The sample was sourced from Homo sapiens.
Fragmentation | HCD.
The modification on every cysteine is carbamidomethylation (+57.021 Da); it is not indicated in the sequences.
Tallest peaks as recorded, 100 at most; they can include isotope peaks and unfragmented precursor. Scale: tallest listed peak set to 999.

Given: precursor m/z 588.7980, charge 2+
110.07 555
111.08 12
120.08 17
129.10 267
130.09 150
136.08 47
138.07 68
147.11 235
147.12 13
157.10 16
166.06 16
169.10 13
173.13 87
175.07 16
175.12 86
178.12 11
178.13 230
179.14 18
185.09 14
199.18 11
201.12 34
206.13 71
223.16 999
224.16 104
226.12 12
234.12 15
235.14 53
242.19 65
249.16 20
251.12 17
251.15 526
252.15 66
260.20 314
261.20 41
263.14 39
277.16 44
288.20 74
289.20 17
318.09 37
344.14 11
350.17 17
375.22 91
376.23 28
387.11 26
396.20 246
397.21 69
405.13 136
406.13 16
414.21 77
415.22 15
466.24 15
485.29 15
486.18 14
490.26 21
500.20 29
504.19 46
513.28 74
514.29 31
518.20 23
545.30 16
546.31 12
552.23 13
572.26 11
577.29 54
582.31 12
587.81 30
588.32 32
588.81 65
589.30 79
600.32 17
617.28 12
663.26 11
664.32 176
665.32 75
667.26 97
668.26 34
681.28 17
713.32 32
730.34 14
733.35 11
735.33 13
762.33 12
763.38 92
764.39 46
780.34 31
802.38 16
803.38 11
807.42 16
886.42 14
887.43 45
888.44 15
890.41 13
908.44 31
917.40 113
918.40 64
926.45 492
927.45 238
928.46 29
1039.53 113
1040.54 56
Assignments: 110.07 = imm. H; 111.08 = imm. H isotope; 129.10 = y1-H2O; 130.09 = y1-NH3; 136.08 = imm. Y; 147.11 = y1; 175.07 = int SS; 223.16 = a2; 224.16 = a2 isotope; 235.14 = int YV-CO; 242.19 = y2-H2O; 249.16 = int IY-CO; 251.15 = b2; 252.15 = b2 isotope; 260.20 = y2; 261.20 = y2 isotope; 263.14 = int YV; 277.16 = int IY; 318.09 = int SDD; 344.14 = int DDI; 350.17 = int YVS; 375.22 = y3; 376.23 = int IYV; 396.20 = b3-H2O; 397.21 = b3-H2O isotope; 405.13 = int SSDD; 406.13 = int SSDD isotope; 414.21 = b3; 415.22 = b3 isotope; 485.29 = a4; 513.28 = b4; 514.29 = b4 isotope; 577.29 = y5; 582.31 = b5-H2O; 600.32 = b5; 664.32 = y6; 665.32 = y6 isotope; 763.38 = y7; 764.39 = y7 isotope; 802.38 = b7; 803.38 = b7 isotope; 908.44 = y8-H2O; 917.40 = b8; 918.40 = b8 isotope; 926.45 = y8; 927.45 = y8 isotope; 928.46 = y8 2nd isotope; 1039.53 = y9; 1040.54 = y9 isotope
First choice: HIYVSSDDIK
Est. probability: 0.99
Mods: none | Calculated mass: 1175.5823 Da | Intensity explained: 78% | Protein: Pre-mRNA-processing-splicing factor 8 (PRPF8, Q6P2Q9) | Location: 2089-2098 | Species: Homo sapiens